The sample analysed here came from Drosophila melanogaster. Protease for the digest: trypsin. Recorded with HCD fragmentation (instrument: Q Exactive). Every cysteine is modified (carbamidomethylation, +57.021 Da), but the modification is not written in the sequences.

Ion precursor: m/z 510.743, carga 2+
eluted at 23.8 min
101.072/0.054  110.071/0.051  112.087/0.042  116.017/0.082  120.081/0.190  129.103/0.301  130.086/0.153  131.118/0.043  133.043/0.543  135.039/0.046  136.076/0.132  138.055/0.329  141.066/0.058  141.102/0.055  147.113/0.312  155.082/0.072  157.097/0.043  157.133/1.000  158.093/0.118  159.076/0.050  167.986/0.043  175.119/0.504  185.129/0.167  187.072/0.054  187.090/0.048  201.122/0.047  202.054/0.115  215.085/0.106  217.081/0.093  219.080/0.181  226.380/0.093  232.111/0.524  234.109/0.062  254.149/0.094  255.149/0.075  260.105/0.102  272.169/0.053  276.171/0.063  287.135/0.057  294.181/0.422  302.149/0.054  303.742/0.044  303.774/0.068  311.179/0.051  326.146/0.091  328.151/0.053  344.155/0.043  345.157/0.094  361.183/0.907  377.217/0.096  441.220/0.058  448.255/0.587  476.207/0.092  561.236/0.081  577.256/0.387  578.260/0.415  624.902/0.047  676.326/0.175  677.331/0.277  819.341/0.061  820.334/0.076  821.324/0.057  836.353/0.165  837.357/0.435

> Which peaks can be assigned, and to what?
y1+ +R: 175.119
y3+ +GE: 361.183
y4+ +D: 476.207
y5+ +T: 577.256
y6+ +V: 676.326
y7+ +C: 836.353
b2+ +AI: 185.129
b3+ +C: 345.157
y1-NH3+: 158.093
y2-NH3+: 287.135
y3-NH3+: 344.155
y7-NH3+: 819.341
a2+: 157.133
imm(R-NH3): 112.087
imm(C(cam)): 133.043

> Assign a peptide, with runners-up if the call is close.
1) AICVTDGER	confident

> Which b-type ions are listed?
b2 and b3.

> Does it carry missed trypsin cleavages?
No site was missed.

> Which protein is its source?
Malic enzyme (Men-b, E1JIZ4), residues 185 to 193.

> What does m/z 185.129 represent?
m/z 185.129 is b2+: the first 2 residues (AI), charge 1+.